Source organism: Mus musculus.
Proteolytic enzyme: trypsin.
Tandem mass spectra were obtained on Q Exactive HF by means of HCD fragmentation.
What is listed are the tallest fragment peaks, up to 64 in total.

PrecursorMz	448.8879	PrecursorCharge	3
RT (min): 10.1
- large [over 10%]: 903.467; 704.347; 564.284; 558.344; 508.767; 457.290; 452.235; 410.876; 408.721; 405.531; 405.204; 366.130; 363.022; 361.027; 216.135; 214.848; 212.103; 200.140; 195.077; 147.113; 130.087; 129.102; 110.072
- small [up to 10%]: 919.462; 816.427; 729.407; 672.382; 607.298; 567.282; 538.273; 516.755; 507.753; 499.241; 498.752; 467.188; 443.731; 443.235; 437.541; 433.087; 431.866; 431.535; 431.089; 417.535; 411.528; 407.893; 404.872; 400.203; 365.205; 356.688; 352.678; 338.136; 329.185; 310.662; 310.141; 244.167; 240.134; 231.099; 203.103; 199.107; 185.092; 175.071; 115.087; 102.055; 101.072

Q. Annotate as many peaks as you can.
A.
y1+ +K	147.113
y2+ +P	244.167
y4+ +GR	457.290
y6+ +NT	672.382
y7+ +G	729.407
y7++	365.205
y8+ +S	816.427
y8++	408.721
y9+ +S	903.467
y9++	452.235
y10++ +E	516.755
y11++ +T	567.282
y12+++ +P	410.876
b2+ +NP	212.103
y1-H2O+	129.102
y1-NH3+	130.087
y7-NH3++	356.688
y8-NH3++	400.203
y9-H2O++	443.235
y10-H2O++	507.753
y12-NH3++	607.298
b2-NH3+	195.077
immonium E	102.055

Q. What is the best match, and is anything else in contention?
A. NPTESSGNTGRPK
Estimated probability: 0.99